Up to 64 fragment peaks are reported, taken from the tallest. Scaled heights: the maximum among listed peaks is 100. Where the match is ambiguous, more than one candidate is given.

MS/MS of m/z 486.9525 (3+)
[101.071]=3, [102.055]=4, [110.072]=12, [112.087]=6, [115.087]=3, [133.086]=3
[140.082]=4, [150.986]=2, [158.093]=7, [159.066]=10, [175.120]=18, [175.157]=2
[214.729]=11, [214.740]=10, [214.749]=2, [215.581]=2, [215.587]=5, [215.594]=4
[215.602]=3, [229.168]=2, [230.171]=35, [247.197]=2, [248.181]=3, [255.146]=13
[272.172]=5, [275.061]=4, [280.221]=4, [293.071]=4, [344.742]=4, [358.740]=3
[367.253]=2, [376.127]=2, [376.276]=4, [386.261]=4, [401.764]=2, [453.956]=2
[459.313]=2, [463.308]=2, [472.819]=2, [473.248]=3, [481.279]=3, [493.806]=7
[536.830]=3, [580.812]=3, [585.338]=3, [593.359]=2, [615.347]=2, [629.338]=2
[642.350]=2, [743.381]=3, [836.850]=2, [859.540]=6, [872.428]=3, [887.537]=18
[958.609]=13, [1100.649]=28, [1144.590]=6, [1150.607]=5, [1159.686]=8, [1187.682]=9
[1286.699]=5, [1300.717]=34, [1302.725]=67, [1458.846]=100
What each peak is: 1458.85 prec | 230.17 whole tag | 1100.65 b6 | 175.12 y1 | 887.54 b4 | 255.15 y2-NH3 | 1187.68 b7 | 1159.69 a7 | 158.09 y1-NH3 | 493.81 b5++ | 859.54 a4 | 112.09 immonium R-NH3 | 272.17 y2 | 102.06 immonium E | 872.43 y8 | 473.25 y4 | 358.74 b2++ | 481.28 prec-NH3+++ | 585.34 b7-H2O++ | 743.38 y7 | 629.34 y6
Sequence: (+229.16)-K(+229.16)ENGVNSPR [very high]
Chemical formula: C56[13C]8H109N17[15N]2O19; Calculated mass: 1457.8356 Da; Precursor mass error: +0.0 ppm; Explained intensity: 51%; Cleavages seen: 8 of 8; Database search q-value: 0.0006; Source protein: Apoptosis-stimulating of p53 protein 2 (TP53BP2, Q13625); Position in protein: 115-123; Organism: Homo sapiens; Measured neutral mass: 1457.836 Da; Order not shown by the fragments: none

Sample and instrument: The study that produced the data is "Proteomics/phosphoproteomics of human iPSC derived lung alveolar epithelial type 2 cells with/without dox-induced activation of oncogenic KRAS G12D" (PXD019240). The sample derives from Homo sapiens. Conditions of this sample: strain: iPSC line with NKX2-1 GFP and SFTPC tdTomato reporters; material: iPSC-derived alveolar epithelial type 2 cells; genotype: doxycycline-inducible KRAS G12D in AAVS1; extract: whole proteome; tmt mix: doxycycline vs vehicle. The proteins were cleaved with trypsin. Which instrument? Q Exactive HF-X. Note that fragments of known charge are reported as if singly charged.